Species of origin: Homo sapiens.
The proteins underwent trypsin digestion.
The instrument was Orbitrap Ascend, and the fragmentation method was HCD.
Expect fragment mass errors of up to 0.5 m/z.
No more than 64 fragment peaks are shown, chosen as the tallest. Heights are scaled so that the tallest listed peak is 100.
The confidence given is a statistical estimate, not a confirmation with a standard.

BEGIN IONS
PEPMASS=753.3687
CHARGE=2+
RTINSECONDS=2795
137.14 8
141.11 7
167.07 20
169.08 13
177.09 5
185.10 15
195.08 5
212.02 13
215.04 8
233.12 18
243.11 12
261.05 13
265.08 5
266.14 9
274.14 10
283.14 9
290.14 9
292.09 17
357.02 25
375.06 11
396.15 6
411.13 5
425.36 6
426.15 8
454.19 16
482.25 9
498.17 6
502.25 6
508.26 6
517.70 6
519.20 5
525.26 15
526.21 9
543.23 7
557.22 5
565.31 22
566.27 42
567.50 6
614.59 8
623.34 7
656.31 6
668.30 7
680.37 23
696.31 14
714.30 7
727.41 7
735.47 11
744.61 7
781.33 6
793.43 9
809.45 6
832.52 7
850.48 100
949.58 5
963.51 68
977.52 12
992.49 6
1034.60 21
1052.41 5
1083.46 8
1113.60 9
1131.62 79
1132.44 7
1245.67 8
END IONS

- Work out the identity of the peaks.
  850.48 y7+, 1131.62 y10+, 963.51 y8+, 566.27 y10++, 357.02 b3-H2O+, 680.37 y5+, 565.31 y4+, 1034.60 y9+, 233.12 a2+, 292.09 y2+, 454.19 b4-H2O+, 525.26 b5-H2O+, 696.31 b7-NH3+, 261.05 b2+, 243.11 b2-H2O+, 375.06 b3+, 274.14 y2-H2O+, 793.43 y6+, 482.25 y8++, 1113.60 y10-H2O+, 1245.67 y11+, 1083.46 b10-H2O+, 137.14 y1-H2O+, 832.52 y7-H2O+, 623.34 y11++, 744.61 parent-H2O++, 1132.44 y10+ isotope, 543.23 b5+, 656.31 b6+, 517.70 y9++, 809.45 b8-NH3+

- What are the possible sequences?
  #1 EMNPALGIDC(cam)LHK(+8): 99%

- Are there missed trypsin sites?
  None.